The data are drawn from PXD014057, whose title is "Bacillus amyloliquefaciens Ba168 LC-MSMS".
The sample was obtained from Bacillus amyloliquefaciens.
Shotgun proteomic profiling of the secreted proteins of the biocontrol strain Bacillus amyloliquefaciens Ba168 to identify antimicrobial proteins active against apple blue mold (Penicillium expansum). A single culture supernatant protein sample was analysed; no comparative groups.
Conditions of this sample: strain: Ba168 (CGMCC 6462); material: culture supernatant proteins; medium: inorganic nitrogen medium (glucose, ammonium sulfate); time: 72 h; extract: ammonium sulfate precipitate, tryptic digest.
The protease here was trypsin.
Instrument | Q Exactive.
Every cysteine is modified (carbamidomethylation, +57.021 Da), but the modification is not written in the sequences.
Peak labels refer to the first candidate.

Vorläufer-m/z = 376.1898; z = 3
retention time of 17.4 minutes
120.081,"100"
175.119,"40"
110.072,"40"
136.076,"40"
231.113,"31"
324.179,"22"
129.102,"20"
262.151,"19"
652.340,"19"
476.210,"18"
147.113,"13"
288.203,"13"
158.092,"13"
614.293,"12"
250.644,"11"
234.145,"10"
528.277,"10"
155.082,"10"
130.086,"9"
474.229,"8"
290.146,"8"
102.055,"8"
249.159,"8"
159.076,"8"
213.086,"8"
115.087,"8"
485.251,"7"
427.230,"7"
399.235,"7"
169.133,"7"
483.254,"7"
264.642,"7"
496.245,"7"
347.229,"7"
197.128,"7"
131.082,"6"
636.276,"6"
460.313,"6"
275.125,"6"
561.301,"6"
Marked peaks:
- y1, 175.119
- y4, 561.301
- y1-NH3, 158.092
- immonium E, 102.055
- immonium F, 120.081
Best candidate: FISAM(+15.99)KEER (highly likely)
Modified residues: oxidation on M5; Formula: C48H79N13O16S; Error: -1.1 ppm; Share of listed intensity explained: 28%; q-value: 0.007; Neutral mass: 1125.548 Da